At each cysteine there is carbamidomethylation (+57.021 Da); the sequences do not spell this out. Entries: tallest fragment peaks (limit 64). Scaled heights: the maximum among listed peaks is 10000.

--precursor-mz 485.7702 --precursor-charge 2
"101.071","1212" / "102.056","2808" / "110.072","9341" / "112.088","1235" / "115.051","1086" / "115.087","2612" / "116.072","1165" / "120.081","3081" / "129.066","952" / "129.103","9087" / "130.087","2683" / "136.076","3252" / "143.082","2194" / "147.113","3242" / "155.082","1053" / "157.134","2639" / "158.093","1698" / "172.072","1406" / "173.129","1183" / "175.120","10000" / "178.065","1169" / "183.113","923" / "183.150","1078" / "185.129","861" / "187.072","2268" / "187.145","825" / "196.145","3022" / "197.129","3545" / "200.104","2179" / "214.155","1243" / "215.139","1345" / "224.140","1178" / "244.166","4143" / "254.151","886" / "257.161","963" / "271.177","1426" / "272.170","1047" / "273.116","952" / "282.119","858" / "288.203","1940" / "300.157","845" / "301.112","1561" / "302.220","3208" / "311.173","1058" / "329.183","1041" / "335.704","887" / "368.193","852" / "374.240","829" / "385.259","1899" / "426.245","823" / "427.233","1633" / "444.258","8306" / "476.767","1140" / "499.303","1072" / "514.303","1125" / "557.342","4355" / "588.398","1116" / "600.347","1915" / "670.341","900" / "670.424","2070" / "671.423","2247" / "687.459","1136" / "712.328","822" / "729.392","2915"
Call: QLETNPLR
Assignment confidence: 0.99
Theoretical neutral mass: 969.5243 Da | Error: +1.5 ppm | Explained intensity: 23% | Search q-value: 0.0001
Explained peaks:
175.120	y(1) +R
288.203	y(2) +L
385.259	y(3) +P
499.303	y(4) +N
600.347	y(5) +T
729.392	y(6) +E
158.093	y(1)-NH3
271.177	y(2)-NH3
224.140	b(2)-H2O
101.071	a(1)
214.155	a(2)
476.767	precursor-H2O^2
102.056	Imm-E
112.088	Imm-R-NH3

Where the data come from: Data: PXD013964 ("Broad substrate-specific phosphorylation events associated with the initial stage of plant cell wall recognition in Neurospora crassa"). This one is from Neurospora crassa. Enzymatic digestion was performed using trypsin. The mass spectrometer used for acquisition was Q Exactive.